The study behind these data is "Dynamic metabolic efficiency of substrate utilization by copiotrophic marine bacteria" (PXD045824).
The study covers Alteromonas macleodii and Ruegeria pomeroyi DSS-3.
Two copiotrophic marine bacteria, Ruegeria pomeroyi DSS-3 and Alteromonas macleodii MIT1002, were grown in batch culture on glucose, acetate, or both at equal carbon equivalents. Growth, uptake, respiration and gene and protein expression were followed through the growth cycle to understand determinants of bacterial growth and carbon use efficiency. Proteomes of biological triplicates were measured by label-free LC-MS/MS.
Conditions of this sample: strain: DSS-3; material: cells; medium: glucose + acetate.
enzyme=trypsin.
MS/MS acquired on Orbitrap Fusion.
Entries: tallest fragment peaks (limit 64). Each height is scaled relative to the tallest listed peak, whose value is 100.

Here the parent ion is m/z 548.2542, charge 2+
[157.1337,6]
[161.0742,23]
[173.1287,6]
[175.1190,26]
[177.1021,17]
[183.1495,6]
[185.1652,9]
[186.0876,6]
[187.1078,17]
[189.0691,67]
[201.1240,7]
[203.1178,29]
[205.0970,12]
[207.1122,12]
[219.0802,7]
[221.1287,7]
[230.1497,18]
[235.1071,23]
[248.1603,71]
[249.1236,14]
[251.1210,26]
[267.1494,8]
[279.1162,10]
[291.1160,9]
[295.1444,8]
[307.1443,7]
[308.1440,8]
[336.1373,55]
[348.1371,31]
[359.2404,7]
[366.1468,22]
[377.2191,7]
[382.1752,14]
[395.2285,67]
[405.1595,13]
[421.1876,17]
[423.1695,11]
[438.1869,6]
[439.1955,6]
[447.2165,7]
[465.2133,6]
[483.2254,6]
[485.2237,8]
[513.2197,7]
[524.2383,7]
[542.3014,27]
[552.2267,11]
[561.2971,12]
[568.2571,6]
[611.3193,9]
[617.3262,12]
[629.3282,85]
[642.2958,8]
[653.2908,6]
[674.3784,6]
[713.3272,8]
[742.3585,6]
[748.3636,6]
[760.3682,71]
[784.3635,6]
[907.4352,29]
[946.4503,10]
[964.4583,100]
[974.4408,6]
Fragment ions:
161.0742 a2
177.1021 int(GF-CO)
189.0691 b2
205.0970 int(GF)
207.1122 int(SF-CO)
219.0802 int(MS)
221.1287 int(FT-CO)
230.1497 y2-H2O
235.1071 int(SF)
248.1603 y2
249.1236 int(FT)
251.1210 int(FM-CO)
267.1494 int(FF-CO)
279.1162 int(FM)
295.1444 int(FF)
308.1440 a3
336.1373 b3
348.1371 int(FMS-H2O)
366.1468 int(FMS)
377.2191 y3-H2O
382.1752 int(SFF)
395.2285 y3
423.1695 int(GFMS)
483.2254 int(SFFT)
513.2197 int(FMSF)
542.3014 y4
611.3193 y5-H2O
629.3282 y5
742.3585 y6-H2O
760.3682 y6
907.4352 y7
946.4503 y8-H2O
964.4583 y8
Top candidate: MGFMSFFTK (prob. 99%)
Mods: none
Molecular formula: C52H74N10O12S2
Precursor error: +0.9 ppm
Share of listed intensity explained: 75%
Cleavages seen: 7 of 8
Protein: Dihydrolipoyllysine-residue succinyltransferase component of 2-oxoglutarate dehydrogenase complex (sucB, Q5LXC8)
Residues: 329-337
Order not shown by the fragments: T8-K9